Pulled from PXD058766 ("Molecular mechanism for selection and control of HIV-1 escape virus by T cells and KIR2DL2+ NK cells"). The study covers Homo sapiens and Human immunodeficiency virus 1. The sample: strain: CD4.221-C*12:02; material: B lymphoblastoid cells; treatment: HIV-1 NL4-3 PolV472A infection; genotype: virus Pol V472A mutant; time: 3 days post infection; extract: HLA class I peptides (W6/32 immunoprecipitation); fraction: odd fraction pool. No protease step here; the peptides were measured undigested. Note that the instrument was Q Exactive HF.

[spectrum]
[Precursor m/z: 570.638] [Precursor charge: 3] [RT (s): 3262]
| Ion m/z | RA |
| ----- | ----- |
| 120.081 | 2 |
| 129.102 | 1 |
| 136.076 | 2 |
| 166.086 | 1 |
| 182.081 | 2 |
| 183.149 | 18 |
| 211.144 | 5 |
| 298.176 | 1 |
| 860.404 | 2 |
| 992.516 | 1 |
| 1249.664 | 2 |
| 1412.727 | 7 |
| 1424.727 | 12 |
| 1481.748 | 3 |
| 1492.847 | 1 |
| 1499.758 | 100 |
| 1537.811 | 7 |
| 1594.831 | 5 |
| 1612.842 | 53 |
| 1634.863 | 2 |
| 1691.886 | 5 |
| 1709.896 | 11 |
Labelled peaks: 992.516 y9 | 1249.664 y11 | 1412.727 y12 | 1499.758 y13 | 1612.842 y14 | 211.144 b2 | 298.176 b3 | 1634.863 b14 | 1481.748 y13-H2O | 1594.831 y14-H2O | 183.149 a2 | 1709.896 parent | 120.081 F immonium | 136.076 Y immonium
Proposed peptide: PLSYTRFSLARQVDG, probability 90%
Molecular formula: C76H120N22O23; Protein: Transferrin receptor protein 1 (TFRC, P02786); Position in protein: 17-31; Species: Homo sapiens